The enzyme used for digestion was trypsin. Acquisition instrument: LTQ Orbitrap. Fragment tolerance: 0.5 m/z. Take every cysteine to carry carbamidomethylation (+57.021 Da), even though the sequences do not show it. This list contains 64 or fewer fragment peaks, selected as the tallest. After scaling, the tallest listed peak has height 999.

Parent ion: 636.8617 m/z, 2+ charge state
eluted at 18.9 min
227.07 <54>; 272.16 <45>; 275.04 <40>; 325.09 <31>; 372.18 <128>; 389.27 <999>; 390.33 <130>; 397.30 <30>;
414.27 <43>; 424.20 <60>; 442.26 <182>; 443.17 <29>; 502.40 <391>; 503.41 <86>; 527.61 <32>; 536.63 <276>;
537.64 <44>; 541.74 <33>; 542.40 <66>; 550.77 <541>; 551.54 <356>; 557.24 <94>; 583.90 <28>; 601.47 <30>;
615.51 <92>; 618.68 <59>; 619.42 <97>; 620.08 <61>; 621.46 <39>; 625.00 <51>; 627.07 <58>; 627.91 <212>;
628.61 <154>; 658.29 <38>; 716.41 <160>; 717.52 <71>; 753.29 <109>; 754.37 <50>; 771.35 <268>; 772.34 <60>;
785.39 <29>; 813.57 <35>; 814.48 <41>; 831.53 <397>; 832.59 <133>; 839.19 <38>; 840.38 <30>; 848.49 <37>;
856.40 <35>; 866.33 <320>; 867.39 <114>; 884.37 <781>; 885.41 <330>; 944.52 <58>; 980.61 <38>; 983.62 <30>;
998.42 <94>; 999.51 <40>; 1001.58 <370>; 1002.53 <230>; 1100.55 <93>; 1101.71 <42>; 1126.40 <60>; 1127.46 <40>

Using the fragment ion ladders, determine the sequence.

With a charge of 2+, the precursor at m/z 636.8617 amounts to 1271.709 Da as a neutral molecule.

y series, C-terminal residue first, counted from water plus a proton (19.018):
y2 275.04: +256.02 = a gap consistent with K/Q + K/Q
y3 389.27: +114.23 = N
y4 502.40: +113.13 = L/I
y5 615.51: +113.11 = L/I
y6 716.41: +100.90 = T
y7 831.53: +115.12 = D
y8 944.52: +112.99 = L/I
y9 1001.58: +57.06 = G
y10 1100.55: +98.97 = V
Step from the last y ion to MH+: 172.17 = a gap consistent with A + T, or D + G

b ions, from the N-terminus, starting at a proton (1.007):
b ion 272.16: +271.15 = a gap consistent with D + R
b ion 442.26: +170.10 = a gap consistent with A + V, or G + L/I
b ion 557.24: +114.98 = D
b ion 658.29: +101.05 = T
b ion 771.35: +113.06 = L/I
b ion 884.37: +113.02 = L/I
b ion 998.42: +114.05 = N
b ion 1126.40: +127.98 = K/Q
From the final b ion to the full peptide (MH+, water subtracted): 128.31 = K/Q

Together the steps give [172.17]VGLDTLLN(K/Q)(K/Q), with each open stretch written as its mass. L stands for leucine or isoleucine, which have the same mass.

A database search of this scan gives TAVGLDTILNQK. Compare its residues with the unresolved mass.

TA accounts for the 172.17 gap (calc. 172.085).
Total: 1271.709 Da calculated, 1271.709 Da from the precursor.

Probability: 99%
Peaks accounted for: y3 (389.27) | b9 (884.37) | y10++ (550.77) | y7 (831.53) | y4 (502.40) | y9 (1001.58) | b9 iso1 (885.41) | b9-H2O (866.33) | b8 (771.35) | y9 iso1 (1002.53) | prec-H2O++ (627.91) | b5 (442.26) | y6 (716.41) | y7 iso1 (832.59) | y3 iso1 (390.33) | y3-NH3 (372.18) | b9-H2O iso1 (867.39) | b8-H2O (753.29) | b10 (998.42) | b6 (557.24) | y10 (1100.55) | y5 (615.51) | y4 iso1 (503.41) | y6 iso1 (717.52) | b8 iso1 (772.34) | b5-H2O (424.20) | b11 (1126.40) | y8 (944.52) | b8-H2O iso1 (754.37) | b3 (272.16) | a5 (414.27) | y10 iso1 (1101.71) | y7-NH3 (814.48) | b11 iso1 (1127.46) | b10 iso1 (999.51) | y2 (275.04) | b7 (658.29) | b10-H2O (980.61) | y7-H2O (813.57) | y9-H2O (983.62) | b5 iso1 (443.17)